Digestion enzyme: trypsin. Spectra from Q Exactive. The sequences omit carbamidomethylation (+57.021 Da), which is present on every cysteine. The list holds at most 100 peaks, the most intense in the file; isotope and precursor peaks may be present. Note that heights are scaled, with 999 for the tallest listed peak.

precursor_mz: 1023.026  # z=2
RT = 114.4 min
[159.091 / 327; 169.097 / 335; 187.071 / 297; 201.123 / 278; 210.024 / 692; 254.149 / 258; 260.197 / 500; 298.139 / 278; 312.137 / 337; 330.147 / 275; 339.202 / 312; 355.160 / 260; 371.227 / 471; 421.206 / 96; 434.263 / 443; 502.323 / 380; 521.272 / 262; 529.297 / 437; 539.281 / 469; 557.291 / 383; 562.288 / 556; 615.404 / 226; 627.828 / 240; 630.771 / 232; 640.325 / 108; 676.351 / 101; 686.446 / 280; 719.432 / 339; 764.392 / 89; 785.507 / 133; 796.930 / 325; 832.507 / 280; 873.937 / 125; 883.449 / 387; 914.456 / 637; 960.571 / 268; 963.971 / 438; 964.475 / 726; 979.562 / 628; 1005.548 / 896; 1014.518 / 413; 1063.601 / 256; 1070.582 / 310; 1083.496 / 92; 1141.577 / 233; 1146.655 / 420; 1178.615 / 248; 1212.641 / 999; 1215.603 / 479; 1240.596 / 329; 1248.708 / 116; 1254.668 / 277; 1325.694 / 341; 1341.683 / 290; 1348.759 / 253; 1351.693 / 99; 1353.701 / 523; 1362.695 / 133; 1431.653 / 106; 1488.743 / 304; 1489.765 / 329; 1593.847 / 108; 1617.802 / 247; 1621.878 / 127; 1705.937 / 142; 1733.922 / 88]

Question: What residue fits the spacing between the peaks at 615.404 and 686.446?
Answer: The gap equals 71.042 and corresponds to alanine (A), which has a residue mass of 71.037.

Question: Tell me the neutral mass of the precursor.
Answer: From (m/z − 1.00728) × 2 we get 2044.037 Da.

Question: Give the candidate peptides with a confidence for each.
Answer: EGIKEFYDYDVALIELK
Reliability: 0.99

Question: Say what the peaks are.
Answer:
187.071  b2
260.197  y2
371.227  y3-H2O
502.323  y4
529.297  a5
539.281  b5-H2O
557.291  b5
615.404  y5
630.771  b10++
686.446  y6
785.507  y7
1014.518  precursor-NH3++
1063.601  y9
1178.615  y10
1341.683  y11
1488.743  y12
1617.802  y13

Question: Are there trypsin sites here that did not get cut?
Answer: Number missed: 1, directly after K4.

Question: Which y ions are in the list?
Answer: y2, y4, y5, y6, y7, y9, y10, y11, y12 and y13.

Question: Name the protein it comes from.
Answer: C3/C5 convertase (LOC106602980, A0A1S3RH23), residues 561 to 577.